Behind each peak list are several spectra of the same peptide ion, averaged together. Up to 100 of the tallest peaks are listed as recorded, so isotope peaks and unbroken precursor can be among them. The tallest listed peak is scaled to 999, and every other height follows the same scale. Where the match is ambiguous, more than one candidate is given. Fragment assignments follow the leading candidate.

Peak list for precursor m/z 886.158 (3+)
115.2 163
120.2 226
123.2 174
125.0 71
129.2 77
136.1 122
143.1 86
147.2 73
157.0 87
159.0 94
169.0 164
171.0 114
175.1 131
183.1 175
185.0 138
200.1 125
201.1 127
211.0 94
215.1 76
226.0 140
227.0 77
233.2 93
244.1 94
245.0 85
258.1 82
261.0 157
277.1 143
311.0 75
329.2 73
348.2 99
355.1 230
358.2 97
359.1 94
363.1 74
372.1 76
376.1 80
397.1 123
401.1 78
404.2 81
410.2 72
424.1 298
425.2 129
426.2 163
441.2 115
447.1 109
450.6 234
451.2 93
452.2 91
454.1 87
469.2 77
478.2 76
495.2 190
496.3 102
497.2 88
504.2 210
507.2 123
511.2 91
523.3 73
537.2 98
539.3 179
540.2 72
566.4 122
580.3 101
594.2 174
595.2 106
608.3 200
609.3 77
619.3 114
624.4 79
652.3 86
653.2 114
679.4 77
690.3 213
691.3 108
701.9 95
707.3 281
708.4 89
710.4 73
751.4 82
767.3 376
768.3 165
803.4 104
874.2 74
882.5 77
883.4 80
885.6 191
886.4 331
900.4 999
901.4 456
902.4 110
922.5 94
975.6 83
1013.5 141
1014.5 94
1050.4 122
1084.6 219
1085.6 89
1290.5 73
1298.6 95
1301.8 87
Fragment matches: 147.2 -> y1, 125.0 -> y2++, 376.1 -> y3, 447.1 -> y4, 504.2 -> y5, 619.3 -> y6, 690.3 -> y7, 803.4 -> y8, 900.4 -> y9, 1013.5 -> y10, 507.2 -> y10++, 1084.6 -> y11, 1298.6 -> y13, 975.6 -> y19++, 261.0 -> b2, 424.1 -> b3, 537.2 -> b4, 608.3 -> b5, 707.3 -> b6, 129.2 -> y1-H2O, 358.2 -> y3-H2O, 882.5 -> y9-H2O, 883.4 -> y9-NH3, 233.2 -> a2, 580.3 -> a5, 679.4 -> a6, 136.1 -> Imm-Y, 609.3 -> b5 13C, 691.3 -> y7 13C, 708.4 -> b6 13C, 901.4 -> y9 13C, 1014.5 -> y10 13C, 1085.6 -> y11 13C
What it could be: {"IFYLAVPQEALLDVALPLADGAQTK": 0.99}
Calculated monoisotopic mass: 2655.4524 Da

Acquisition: Material from Zea mays was analysed. The experiment used HCD for fragmentation. Low-resolution MS/MS; allow 0.5 m/z on fragment masses.